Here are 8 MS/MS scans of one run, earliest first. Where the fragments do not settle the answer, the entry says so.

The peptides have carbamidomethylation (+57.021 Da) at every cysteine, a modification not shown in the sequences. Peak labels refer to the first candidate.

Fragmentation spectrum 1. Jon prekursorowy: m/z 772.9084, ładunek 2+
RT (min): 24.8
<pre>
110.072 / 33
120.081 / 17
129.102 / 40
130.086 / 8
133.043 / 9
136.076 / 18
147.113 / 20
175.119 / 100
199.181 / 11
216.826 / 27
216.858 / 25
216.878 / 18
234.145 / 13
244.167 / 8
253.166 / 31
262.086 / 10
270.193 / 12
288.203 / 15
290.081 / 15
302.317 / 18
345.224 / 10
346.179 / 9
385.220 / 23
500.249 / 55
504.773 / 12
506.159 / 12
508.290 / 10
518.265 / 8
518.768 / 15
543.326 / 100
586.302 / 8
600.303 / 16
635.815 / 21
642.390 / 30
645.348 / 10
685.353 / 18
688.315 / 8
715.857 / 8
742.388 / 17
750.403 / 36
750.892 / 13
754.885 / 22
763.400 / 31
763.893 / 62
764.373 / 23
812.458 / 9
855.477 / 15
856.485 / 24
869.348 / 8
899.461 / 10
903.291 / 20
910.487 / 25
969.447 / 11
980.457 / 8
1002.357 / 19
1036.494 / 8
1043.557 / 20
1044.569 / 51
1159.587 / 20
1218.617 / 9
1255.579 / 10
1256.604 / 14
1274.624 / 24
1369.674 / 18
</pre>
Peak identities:
175.119 y1+
500.249 b4+
1044.569 y9+ isotope
110.072 imm H
763.400 p-NH3++
253.166 b2-NH3+
856.485 y7+ isotope
385.220 b3+
1043.557 y9+
136.076 imm Y
855.477 y7+
518.768 b9++ isotope
1256.604 y11-NH3+
270.193 b2+
508.290 y4+
345.224 y3+
645.348 y5+
518.265 b9++
688.315 b6+
Likeliest peptide: LRDDSTPLHYAVR with an M+2 precursor (0.99)
Mods: none | Molecular formula: C67H107N21O21

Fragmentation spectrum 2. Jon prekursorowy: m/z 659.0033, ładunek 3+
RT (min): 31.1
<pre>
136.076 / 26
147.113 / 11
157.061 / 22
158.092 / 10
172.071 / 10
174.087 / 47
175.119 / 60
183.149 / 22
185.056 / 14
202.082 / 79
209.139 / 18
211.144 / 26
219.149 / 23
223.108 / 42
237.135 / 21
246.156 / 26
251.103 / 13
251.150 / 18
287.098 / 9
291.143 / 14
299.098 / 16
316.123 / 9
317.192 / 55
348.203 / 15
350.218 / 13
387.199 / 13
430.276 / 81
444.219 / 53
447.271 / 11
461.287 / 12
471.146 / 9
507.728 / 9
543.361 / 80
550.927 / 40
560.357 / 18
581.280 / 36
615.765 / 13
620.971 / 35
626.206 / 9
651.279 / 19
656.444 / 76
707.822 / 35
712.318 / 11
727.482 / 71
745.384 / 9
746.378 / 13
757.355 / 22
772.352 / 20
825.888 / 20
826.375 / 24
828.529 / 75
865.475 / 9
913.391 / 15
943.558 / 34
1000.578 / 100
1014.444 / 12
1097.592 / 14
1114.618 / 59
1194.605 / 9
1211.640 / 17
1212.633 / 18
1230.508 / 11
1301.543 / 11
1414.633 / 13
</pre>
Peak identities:
175.119 y1+
444.219 y4+
550.927 y15+++
581.280 y5+
707.822 y13++
620.971 y17+++
211.144 b2+
183.149 a2+
757.355 y14++
825.888 y15++
651.279 y12++
560.357 b5+
348.203 int PIH
913.391 y8+
291.143 y5++
1414.633 y13+
615.765 y11++
387.199 y3+
350.218 int IHV
461.287 b4+
1014.444 y9+
447.271 int PIHV
1230.508 y11+
712.318 y6+
1301.543 y12+
158.092 y1-NH3+
507.728 y9++
Likeliest peptide: IPIHVLASETSNMHGPDR with an M+1 precursor (0.99)
Mods: none | Molecular formula: C84H136N26O27S | Protein's organism: Giardia duodenalis

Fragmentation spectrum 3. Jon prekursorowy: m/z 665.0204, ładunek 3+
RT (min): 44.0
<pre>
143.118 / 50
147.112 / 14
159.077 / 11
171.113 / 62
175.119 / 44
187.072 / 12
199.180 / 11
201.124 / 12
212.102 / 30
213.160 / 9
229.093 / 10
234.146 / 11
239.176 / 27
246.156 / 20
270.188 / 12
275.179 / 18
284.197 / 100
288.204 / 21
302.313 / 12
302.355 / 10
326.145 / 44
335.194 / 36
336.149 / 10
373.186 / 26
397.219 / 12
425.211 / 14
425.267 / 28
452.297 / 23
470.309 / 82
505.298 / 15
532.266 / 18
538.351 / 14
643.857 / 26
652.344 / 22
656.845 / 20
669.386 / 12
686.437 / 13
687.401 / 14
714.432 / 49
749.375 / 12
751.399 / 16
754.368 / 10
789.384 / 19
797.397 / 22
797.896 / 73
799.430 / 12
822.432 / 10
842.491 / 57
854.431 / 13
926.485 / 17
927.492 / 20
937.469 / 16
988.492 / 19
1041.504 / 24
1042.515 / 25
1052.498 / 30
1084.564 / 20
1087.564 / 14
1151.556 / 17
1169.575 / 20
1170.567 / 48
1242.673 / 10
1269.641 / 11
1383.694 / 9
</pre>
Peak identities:
284.197 b3+
797.896 y13++
171.113 b2+
143.118 a2+
175.119 y1+
335.194 y5++
425.267 y3+
1042.515 y8+ isotope
1041.504 y8+
288.204 y2+
927.492 y7+ isotope
1169.575 y9+
789.384 y13-NH3++
926.485 y7+
1151.556 y9-H2O+
538.351 y4+
854.431 y14++
669.386 y5+
Likeliest peptide: GLLLPN[Deamidated]NVQDQEMLHIR with an M+2 precursor (0.40) or GLLLPNN[Deamidated]VQDQEMLHIR with an M+2 precursor (0.35) or GLLLPNNVQ[Deamidated]DQEMLHIR with an M+2 precursor (0.10)
Protein's organism: Giardia duodenalis

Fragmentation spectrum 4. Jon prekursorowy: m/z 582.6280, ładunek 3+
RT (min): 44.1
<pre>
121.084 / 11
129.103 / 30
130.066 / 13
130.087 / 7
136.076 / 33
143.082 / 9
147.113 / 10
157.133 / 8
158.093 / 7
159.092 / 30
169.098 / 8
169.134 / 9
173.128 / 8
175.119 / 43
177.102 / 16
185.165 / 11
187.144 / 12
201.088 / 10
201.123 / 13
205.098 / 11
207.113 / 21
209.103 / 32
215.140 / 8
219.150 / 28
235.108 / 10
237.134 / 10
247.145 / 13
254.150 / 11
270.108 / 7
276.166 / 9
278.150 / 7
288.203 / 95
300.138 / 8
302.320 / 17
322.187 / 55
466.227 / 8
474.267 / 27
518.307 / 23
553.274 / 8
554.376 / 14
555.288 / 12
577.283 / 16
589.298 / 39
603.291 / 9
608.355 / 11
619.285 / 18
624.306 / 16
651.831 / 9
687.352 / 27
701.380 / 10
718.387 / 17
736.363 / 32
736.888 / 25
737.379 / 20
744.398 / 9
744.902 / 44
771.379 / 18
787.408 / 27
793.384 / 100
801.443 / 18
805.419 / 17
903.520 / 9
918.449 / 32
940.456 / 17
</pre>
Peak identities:
793.384 y7+
288.203 y2+
322.187 b3+
175.119 y1+
589.298 y5+
736.363 y6+
209.103 b2+
787.408 b8-H2O+
474.267 y4+
518.307 b5+
207.113 int SF-CO
718.387 b7+
940.456 y8+
805.419 b8+
177.102 int FG-CO
205.098 int FG
201.088 int AE
235.108 int SF
158.093 y1-NH3+
Likeliest peptide: AHLPVAESFGFDADLR with an M+1 precursor (0.99)
Mods: none | Molecular formula: C79H117N21O24 | Protein's organism: Giardia duodenalis

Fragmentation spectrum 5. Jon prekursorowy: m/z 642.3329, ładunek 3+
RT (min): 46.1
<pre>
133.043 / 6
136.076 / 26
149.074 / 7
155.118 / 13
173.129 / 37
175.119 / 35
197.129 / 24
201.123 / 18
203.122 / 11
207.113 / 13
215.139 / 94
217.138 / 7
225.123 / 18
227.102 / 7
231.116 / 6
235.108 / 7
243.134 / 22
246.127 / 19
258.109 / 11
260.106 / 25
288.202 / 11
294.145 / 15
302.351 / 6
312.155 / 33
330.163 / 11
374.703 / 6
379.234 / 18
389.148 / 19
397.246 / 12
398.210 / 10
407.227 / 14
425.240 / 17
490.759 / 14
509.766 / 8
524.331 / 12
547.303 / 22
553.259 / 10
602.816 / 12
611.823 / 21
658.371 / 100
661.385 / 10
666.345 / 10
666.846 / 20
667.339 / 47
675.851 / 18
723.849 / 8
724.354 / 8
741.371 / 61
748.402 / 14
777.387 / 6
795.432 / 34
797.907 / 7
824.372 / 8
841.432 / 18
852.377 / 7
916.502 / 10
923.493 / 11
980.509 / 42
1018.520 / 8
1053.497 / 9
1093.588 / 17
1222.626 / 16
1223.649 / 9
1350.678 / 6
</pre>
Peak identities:
658.371 y5+
215.139 a2+
741.371 y12++
667.339 y11-NH3++
980.509 y8+
173.129 int LS-CO
175.119 y1+
795.432 y6+
312.155 b3-H2O+
260.106 int MQ
547.303 y9++
243.134 b2+
611.823 y10++
666.846 y11-H2O++
389.148 int MQE
841.432 y14++
201.123 int LS
225.123 b2-H2O+
675.851 y11++
425.240 b4-H2O+
1093.588 y9+
1222.626 y10+
490.759 y8++
602.816 y10-H2O++
923.493 y7+
258.109 int QE
330.163 b3+
288.202 y2+
797.907 y13++
133.043 imm C(cam)
1350.678 y11+
Likeliest peptide: ELSIMQELGQHPCIIR with an M+1 precursor (0.99)
Mods: only the fixed ones | Molecular formula: C82H138N24O25S2

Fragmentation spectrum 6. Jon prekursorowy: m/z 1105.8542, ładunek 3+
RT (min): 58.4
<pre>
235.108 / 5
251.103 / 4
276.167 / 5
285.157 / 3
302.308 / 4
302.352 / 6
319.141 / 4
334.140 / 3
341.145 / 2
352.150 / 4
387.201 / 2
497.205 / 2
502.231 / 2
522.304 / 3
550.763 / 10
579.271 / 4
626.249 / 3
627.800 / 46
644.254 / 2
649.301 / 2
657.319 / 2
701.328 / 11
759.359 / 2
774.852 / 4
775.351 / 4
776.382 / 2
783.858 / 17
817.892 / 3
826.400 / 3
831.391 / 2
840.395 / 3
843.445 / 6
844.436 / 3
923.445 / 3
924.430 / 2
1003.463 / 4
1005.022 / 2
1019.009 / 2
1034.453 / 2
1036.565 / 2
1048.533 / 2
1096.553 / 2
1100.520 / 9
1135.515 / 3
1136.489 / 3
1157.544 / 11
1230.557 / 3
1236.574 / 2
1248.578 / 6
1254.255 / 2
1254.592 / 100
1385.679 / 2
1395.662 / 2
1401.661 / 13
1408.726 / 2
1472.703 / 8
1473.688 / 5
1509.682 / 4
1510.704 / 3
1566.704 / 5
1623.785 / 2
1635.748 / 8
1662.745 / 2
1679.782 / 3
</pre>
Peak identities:
1254.592 y11+
627.800 y11++
783.858 b13++
1401.661 y12+
701.328 y12++
1157.544 y10+
550.763 y9++
1100.520 y9+
1472.703 y13+
1635.748 y14+
843.445 y7+
1248.578 b10+
1566.704 b13+
1473.688 y25-NH3++
235.108 int YA
276.167 y2+
579.271 y10++
775.351 b13-NH3++
352.150 b3+
319.141 int FNG
774.852 b13-H2O++
251.103 b2+
1003.463 y8+
1509.682 b12+
334.140 b3-H2O+
1679.782 b14+
285.157 int NGI
1230.557 b10-H2O+
522.304 y4+
826.400 y7-NH3+
840.395 b14++
626.249 b5-H2O+
1135.515 b9+
502.231 y8++
1662.745 b14-NH3+
1236.574 b21++
1034.453 b8+
1395.662 b11+
644.254 b5+
497.205 b4-H2O+
831.391 b14-H2O++
Likeliest peptide: SYTYEFKDTIFNGIYAFPGPCGTYFVTR with an M+1 precursor (0.99)
Mods: only the fixed ones | Molecular formula: C157H216N34O44S

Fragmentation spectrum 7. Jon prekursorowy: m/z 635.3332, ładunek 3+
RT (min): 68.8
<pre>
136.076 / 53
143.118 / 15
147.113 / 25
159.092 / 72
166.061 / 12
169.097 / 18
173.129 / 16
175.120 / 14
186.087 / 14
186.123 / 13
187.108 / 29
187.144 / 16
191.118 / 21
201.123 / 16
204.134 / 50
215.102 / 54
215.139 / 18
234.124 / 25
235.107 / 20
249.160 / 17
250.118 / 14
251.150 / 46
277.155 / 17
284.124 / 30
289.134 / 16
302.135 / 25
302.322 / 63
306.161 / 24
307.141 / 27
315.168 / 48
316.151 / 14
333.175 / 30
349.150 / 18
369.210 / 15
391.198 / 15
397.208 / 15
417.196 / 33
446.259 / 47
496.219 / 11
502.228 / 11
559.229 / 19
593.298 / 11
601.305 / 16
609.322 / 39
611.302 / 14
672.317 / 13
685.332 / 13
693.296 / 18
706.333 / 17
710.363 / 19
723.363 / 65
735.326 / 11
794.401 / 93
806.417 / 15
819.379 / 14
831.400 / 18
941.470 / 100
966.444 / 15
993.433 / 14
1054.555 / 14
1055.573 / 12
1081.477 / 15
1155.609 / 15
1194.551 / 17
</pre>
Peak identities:
941.470 y8+
794.401 y7+
159.092 imm W
723.363 y6+
215.102 b2+
136.076 imm Y
204.134 y2+
315.168 y3-H2O+
446.259 y4+
609.322 y5+
333.175 y3+
284.124 b3-H2O+
187.108 a2+
302.135 b3+
147.113 y1+
349.150 int ANY
215.139 int TL
831.400 b7-H2O+
706.333 y6-NH3+
277.155 int YL
249.160 int YL-CO
173.129 int SI-CO
187.144 int TL-CO
601.305 b5+
201.123 int SI
391.198 int NYL
397.208 b4-H2O+
1155.609 y10+
186.087 int AN
316.151 y3-NH3+
1054.555 y9+
186.123 y2-H2O+
502.228 int DSIW
496.219 int FANY
Likeliest peptide: VDSIWFTLFANYLEGK with an M+1 precursor (0.90)
Mods: none | Molecular formula: C92H131N19O25

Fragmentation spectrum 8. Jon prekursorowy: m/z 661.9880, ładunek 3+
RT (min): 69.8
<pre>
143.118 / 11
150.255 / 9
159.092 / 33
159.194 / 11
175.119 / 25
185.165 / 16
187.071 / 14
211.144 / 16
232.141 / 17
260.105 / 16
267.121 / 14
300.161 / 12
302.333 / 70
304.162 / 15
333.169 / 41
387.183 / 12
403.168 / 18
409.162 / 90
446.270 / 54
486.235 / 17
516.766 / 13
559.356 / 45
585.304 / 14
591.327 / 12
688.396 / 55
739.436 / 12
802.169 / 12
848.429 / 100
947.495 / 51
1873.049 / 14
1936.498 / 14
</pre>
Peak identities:
848.429 y7+
688.396 y6+
446.270 y4+
947.495 y8+
559.356 y5+
159.092 imm W
175.119 y1+
232.141 y2+
486.235 b4+
260.105 int CV
187.071 b2+
Likeliest peptide: ADIWSFGCVVCELLTGR with an M+1 precursor (0.99)
Mods: only the fixed ones | Molecular formula: C87H135N23O26S2 | Protein's organism: Giardia duodenalis

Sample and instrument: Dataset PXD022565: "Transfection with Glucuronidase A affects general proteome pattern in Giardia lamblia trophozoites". The sample derives from Giardia duodenalis assemblage B. Sample details: strain: WBC6; material: trophozoites; genotype: wild type (untransfected); medium: modified TYI-S-33. The proteins had been digested by trypsin. Data were collected with HCD fragmentation on Q Exactive HF.